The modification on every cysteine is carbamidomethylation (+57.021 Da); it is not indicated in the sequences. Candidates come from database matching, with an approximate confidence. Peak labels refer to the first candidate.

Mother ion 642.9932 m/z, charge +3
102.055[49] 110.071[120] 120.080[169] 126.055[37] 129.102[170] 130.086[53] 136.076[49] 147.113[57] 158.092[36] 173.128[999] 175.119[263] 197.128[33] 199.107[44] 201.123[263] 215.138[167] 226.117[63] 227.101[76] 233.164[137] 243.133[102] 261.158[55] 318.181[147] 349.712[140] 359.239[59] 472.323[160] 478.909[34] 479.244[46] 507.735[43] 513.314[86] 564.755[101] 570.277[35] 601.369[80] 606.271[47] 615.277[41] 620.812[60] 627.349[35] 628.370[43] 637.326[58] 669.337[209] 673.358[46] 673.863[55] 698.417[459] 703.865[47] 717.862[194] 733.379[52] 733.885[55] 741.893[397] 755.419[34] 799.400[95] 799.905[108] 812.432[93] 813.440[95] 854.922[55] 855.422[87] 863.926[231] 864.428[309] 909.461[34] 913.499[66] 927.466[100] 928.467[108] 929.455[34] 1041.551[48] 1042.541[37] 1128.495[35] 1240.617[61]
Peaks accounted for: E immonium 102.055 | H immonium 110.071 | F immonium 120.080 | y1-NH3 158.092 | a2 173.128 | y1 175.119 | int(TP) 199.107 | b2 201.123 | int(LE-CO) 215.138 | int(PE) 227.101 | int(LE) 243.133 | y6^2+ 349.712 | y3 359.239 | y4 472.323 | b8^2+ 507.735 | b9^2+ 564.755 | int(HRFE) 570.277 | y5 601.369 | b10-H2O^2+ 606.271 | b10^2+ 615.277 | y11^2+ 673.358 | y11^2+ isotope 673.863 | y6 698.417 | y12-NH3^2+ 733.379 | y12-NH3^2+ isotope 733.885 | y12^2+ 741.893 | y13^2+ 799.400 | y13^2+ isotope 799.905 | y14-H2O^2+ 854.922 | y14-NH3^2+ 855.422 | y14^2+ 863.926 | y14^2+ isotope 864.428 | y8 913.499 | y9 1042.541 | b9 1128.495
Interpretation: SLEDHRFENTPEIAIR
Estimated probability: 0.99
Formula: C83H131N25O28 | Error: -0.9 ppm | Source protein: Plexin-D1 (PLXND1, Q9Y4D7) | Residues: 226-241

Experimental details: The sample was prepared from Homo sapiens. Sample details: run type: fraction series; strain: HCCLM3; material: cells; health: hepatocellular carcinoma; method: Q Exactive, data-dependent LC-MS/MS. Fragmented by HCD.